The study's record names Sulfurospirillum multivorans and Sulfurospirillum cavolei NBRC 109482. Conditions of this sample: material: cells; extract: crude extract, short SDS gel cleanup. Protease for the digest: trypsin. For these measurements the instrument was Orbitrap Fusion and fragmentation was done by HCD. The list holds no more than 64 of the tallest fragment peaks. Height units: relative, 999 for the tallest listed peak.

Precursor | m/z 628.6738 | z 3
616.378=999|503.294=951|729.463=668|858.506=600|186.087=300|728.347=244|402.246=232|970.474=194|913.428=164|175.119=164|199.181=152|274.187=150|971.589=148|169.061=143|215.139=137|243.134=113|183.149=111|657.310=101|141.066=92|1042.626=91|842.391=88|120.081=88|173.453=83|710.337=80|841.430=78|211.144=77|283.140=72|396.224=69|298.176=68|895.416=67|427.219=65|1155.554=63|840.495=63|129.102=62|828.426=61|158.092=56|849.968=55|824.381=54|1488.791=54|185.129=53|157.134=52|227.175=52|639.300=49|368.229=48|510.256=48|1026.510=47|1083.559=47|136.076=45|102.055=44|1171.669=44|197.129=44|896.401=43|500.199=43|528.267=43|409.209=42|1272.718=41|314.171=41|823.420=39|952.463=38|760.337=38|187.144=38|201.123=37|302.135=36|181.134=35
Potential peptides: {"ANPLSETEALEIITQVR": "very high"}
PTMs: none; Chemical formula: C81H138N22O29; Calculated mass: 1883.0000 Da; Precursor error: -0.2 ppm; Intensity explained: 83%; Bond coverage: 14 of 16; Protein: Biotin synthase (bioB, A0AA86ARA7); Residues: 199-215; Observed mass: 1883.000 Da; Order not shown by the fragments: A1-N2, S5-E6
Ions assigned: 102.055 E immonium, 157.134 internal AL-CO, 158.092 a2, 169.061 b2-NH3, 175.119 y1, 183.149 internal PL-CO, 185.129 internal AL, 186.087 b2, 187.144 internal IT-CO, 197.129 internal IT-H2O, 199.181 internal II-CO, 201.123 internal LS, 211.144 internal PL, 215.139 internal IT, 227.175 internal II, 243.134 internal LE, 274.187 y2, 283.140 b3, 298.176 internal PLS, 302.135 internal TEA, 314.171 internal EAL, 368.229 a4, 396.224 b4, 402.246 y3, 427.219 internal PLSE, 503.294 y4, 528.267 internal PLSET, 616.378 y5, 657.310 internal PLSETE, 729.463 y6, 824.381 b8-H2O, 840.495 y7-H2O, 842.391 b8, 849.968 y15++, 858.506 y7, 895.416 b9-H2O, 896.401 b9-NH3, 913.428 b9, 971.589 y8, 1026.510 b10, 1042.626 y9, 1155.554 b11, 1171.669 y10, 1272.718 y11, 1488.791 y13